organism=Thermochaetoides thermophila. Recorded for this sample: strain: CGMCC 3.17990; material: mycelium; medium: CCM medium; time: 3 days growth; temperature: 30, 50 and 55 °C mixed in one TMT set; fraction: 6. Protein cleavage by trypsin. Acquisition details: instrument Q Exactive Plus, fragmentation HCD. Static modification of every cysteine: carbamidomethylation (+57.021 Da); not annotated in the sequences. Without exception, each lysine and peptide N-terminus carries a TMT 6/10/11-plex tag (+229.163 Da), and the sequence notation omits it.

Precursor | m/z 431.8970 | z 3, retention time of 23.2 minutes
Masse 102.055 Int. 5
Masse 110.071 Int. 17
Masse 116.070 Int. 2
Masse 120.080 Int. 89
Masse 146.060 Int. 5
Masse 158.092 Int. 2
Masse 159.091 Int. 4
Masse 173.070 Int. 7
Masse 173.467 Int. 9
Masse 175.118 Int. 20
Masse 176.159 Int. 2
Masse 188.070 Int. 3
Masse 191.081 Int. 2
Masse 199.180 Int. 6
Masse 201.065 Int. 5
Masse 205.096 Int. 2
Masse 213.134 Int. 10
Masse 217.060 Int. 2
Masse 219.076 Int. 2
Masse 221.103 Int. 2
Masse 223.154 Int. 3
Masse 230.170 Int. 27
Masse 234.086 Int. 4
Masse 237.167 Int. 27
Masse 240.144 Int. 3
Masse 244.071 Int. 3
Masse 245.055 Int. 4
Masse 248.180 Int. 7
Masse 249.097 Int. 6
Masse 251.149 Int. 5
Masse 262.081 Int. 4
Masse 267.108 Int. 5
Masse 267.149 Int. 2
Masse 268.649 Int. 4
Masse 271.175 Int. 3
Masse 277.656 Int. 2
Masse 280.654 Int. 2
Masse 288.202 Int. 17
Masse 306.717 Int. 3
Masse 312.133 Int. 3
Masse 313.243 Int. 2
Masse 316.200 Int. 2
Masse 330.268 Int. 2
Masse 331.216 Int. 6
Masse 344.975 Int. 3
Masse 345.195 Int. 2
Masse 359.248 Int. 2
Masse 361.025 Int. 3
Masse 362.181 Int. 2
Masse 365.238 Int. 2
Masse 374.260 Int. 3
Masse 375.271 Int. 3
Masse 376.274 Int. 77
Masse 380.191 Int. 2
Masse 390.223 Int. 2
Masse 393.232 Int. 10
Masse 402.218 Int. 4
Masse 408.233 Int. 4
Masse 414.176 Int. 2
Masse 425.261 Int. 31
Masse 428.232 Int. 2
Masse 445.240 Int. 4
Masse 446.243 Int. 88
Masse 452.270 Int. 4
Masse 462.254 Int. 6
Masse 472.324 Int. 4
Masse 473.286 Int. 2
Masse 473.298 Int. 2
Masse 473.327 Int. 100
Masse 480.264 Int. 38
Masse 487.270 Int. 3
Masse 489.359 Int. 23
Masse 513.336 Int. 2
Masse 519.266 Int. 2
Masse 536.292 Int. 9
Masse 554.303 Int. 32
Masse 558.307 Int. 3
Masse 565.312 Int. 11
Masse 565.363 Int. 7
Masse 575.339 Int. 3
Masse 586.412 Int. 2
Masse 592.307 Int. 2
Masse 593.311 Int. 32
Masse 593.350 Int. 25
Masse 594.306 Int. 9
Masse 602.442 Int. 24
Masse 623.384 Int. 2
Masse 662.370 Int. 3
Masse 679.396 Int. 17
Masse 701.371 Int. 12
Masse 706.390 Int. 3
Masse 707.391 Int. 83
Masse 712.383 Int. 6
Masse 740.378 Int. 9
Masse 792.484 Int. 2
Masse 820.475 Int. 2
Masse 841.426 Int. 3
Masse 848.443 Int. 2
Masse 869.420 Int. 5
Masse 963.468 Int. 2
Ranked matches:
1. TDFFEHLR (confidence 99%)
Monoisotopic mass: 1292.6716 Da; Matched intensity: 42%; Backbone bonds with an ion: 7 of 7; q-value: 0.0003; Order not shown by the fragments: none
Matched peaks: {"102.055": "imm E", "110.071": "imm H", "120.080": "imm F", "158.092": "y(1)-NH3+", "175.118": "y(1)+", "213.134": "y(3)++", "230.170": "tag ion", "268.649": "y(4)-H2O++", "271.175": "y(2)-NH3+", "277.656": "y(4)++", "288.202": "y(2)+", "331.216": "b(1)+", "362.181": "internal-EHL-H2O", "380.191": "internal-EHL", "408.233": "y(3)-NH3+", "414.176": "internal-FEH", "425.261": "y(3)+", "428.232": "b(2)-H2O+", "446.243": "b(2)+", "536.292": "y(4)-H2O+", "554.303": "y(4)+", "565.312": "a(3)+", "593.311": "b(3)+", "701.371": "y(5)+", "712.383": "a(4)+", "740.378": "b(4)+", "841.426": "a(5)+", "848.443": "y(6)+", "869.420": "b(5)+", "963.468": "y(7)+"}
Another precursor seems to contribute: YSLNLPK/3 at m/z 431.60, with y(1)+ 376.274, y(2)+ 473.327, b(2)+ 480.264, y(3)+ 586.412, b(3)+ 593.350, b(4)+ 707.391, b(5)+ 820.475